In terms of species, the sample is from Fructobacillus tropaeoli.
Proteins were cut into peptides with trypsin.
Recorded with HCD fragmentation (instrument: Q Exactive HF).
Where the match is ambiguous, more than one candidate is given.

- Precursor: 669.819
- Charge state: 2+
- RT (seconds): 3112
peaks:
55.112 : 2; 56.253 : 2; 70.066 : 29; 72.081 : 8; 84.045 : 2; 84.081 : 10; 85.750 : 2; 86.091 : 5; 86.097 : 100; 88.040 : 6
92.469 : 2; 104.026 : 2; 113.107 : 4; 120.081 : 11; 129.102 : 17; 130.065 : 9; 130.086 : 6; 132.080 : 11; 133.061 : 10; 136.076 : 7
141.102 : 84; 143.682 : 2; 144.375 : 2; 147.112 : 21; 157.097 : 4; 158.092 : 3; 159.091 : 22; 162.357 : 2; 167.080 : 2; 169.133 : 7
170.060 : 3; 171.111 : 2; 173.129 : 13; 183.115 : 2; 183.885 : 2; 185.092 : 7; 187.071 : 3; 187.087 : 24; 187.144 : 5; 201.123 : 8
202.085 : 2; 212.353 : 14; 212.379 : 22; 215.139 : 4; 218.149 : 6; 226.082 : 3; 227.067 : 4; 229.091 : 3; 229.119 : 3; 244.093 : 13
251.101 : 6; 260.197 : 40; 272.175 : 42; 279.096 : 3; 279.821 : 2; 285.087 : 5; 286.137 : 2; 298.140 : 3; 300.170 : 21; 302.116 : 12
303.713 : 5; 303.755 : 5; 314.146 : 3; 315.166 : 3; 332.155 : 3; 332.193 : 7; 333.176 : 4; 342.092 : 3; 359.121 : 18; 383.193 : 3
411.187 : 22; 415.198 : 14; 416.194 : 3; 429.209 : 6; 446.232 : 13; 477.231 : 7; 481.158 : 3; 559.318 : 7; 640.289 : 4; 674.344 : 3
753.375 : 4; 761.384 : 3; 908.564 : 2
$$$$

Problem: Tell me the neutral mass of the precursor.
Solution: A neutral mass of 1337.623 Da follows from (m/z − 1.00728) × 2.

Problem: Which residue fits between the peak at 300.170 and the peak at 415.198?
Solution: Peak-to-peak difference 115.028; matches aspartate (D), residue mass 115.027.

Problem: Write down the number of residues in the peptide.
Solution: Peptide length = 11 residues.

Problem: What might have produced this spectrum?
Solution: LWDYSDINNAK - 0.99

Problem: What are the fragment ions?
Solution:
147.112,y1+
218.149,y2+
332.193,y3+
446.232,y4+
559.318,y5+
674.344,y6+
761.384,y7+
300.170,b2+
415.198,b3+
129.102,y1-H2O+
130.086,y1-NH3+
201.123,y2-NH3+
315.166,y3-NH3+
429.209,y4-NH3+
272.175,a2+
481.158,internal DYSD
84.081,imm. K-NH3
86.097,imm. L/I
88.040,imm. D
136.076,imm. Y
159.091,imm. W

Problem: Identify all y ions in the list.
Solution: y1, y2, y3, y4, y5, y6 and y7.

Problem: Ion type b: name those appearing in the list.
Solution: b2 and b3.